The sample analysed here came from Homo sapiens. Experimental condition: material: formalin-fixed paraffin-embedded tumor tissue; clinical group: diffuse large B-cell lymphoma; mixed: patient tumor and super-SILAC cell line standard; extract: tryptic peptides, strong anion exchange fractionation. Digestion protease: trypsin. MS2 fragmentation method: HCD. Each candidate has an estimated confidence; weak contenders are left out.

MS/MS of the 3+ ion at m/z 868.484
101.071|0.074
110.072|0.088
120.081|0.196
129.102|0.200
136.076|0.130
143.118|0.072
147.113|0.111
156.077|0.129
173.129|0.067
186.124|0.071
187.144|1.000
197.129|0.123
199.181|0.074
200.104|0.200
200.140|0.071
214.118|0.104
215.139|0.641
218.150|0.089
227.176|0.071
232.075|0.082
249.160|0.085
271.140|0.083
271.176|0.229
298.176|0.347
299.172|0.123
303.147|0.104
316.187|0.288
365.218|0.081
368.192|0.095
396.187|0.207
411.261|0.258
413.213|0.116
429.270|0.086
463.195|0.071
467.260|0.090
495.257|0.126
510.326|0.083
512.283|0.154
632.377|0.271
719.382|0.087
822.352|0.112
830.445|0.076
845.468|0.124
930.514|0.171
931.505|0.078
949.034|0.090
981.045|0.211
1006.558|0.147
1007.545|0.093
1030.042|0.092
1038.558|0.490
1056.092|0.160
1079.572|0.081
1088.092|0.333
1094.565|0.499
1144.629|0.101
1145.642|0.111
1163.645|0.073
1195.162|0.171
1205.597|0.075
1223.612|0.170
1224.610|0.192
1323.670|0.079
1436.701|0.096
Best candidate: TLTIVDTGIGMTKADLINNLGTITK
P(correct): 90%
Chemical formula: C113H199N29O38S | Calculated mass: 2602.4252 Da | Share of listed intensity explained: 49% | Cleavages seen: 8 of 24 | Protein match: Putative heat shock protein HSP 90-alpha A4 (HSP90AA4P, Q58FG1) | Residues: 28-52
Fragment annotation:
y1	147.113
y16++	845.468
y18++	930.514
y19++	981.045
y20++	1038.558
y21++	1088.092
y22++	1144.629
y23++	1195.162
b2	215.139
b3	316.187
b4	429.270
y1-H2O	129.102
y20-NH3++	1030.042
y21-NH3++	1079.572
b2-H2O	197.129
b3-H2O	298.176
b4-H2O	411.261
b5-H2O	510.326
a2	187.144
internal LI-CO	199.181
internal KA	200.140
internal LI	227.176